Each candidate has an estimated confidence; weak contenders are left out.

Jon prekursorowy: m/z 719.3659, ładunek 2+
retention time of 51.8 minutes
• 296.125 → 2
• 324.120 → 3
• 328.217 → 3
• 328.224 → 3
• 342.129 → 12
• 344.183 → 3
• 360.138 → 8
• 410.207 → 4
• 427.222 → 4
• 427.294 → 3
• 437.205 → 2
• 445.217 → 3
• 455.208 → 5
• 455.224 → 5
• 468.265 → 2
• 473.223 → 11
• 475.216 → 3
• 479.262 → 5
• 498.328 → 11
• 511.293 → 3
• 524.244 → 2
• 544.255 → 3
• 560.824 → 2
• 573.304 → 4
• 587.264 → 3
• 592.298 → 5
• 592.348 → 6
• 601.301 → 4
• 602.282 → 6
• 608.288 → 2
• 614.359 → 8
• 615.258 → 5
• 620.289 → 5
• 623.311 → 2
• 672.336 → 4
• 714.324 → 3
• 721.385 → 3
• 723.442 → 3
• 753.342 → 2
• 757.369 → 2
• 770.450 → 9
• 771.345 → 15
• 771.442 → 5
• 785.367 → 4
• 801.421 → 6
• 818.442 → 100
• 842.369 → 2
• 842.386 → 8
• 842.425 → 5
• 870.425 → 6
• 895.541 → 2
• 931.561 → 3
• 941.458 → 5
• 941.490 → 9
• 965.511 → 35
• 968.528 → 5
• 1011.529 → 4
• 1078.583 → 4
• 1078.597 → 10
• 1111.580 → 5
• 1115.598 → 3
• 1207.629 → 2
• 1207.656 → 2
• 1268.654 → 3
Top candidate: ETELFPELNFAK, 99%
Mods: none | Formula: C67H100N14O21 | Monoisotopic mass: 1436.7187 Da | Precursor mass error: -1.0 ppm | Backbone bonds with an ion: 7 of 11 | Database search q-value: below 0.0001 | Order taken from the database: E1-T2, N9-K12
Ion assignments:
• 296.125 → 2 "?"
• 324.120 → 3 "?"
• 328.217 → 3 "?"
• 328.224 → 3 "?"
• 342.129 → 12 "b3-H2O"
• 344.183 → 3 "internal TEL"
• 360.138 → 8 "b3"
• 410.207 → 4 "?"
• 427.222 → 4 "?"
• 427.294 → 3 "?"
• 437.205 → 2 "?"
• 445.217 → 3 "?"
• 455.208 → 5 "b4-H2O"
• 455.224 → 5 "?"
• 468.265 → 2 "?"
• 473.223 → 11 "b4"
• 475.216 → 3 "?"
• 479.262 → 5 "y4"
• 498.328 → 11 "?"
• 511.293 → 3 "?"
• 524.244 → 2 "?"
• 544.255 → 3 "?"
• 560.824 → 2 "?"
• 573.304 → 4 "?"
• 587.264 → 3 "?"
• 592.298 → 5 "a5"
• 592.348 → 6 "y5"
• 601.301 → 4 "internal PELNF"
• 602.282 → 6 "b5-H2O"
• 608.288 → 2 "?"
• 614.359 → 8 "?"
• 615.258 → 5 "?"
• 620.289 → 5 "b5"
• 623.311 → 2 "?"
• 672.336 → 4 "internal PELNFA"
• 714.324 → 3 "?"
• 721.385 → 3 "y6"
• 723.442 → 3 "?"
• 753.342 → 2 "?"
• 757.369 → 2 "?"
• 770.450 → 9 "?"
• 771.345 → 15 "?"
• 771.442 → 5 "?"
• 785.367 → 4 "?"
• 801.421 → 6 "y7-NH3"
• 818.442 → 100 "y7"
• 842.369 → 2 "?"
• 842.386 → 8 "?"
• 842.425 → 5 "?"
• 870.425 → 6 "?"
• 895.541 → 2 "?"
• 931.561 → 3 "?"
• 941.458 → 5 "b8-H2O"
• 941.490 → 9 "?"
• 965.511 → 35 "y8"
• 968.528 → 5 "?"
• 1011.529 → 4 "?"
• 1078.583 → 4 "?"
• 1078.597 → 10 "y9"
• 1111.580 → 5 "?"
• 1115.598 → 3 "?"
• 1207.629 → 2 "y10"
• 1207.656 → 2 "?"
• 1268.654 → 3 "?"

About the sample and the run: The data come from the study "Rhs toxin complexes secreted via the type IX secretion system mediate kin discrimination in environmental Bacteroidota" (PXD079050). The material is from Chryseobacterium nematophagum. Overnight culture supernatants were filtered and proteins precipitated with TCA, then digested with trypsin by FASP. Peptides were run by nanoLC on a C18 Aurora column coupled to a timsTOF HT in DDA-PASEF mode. enzyme=trypsin. Mass spectrometer used: timsTOF HT.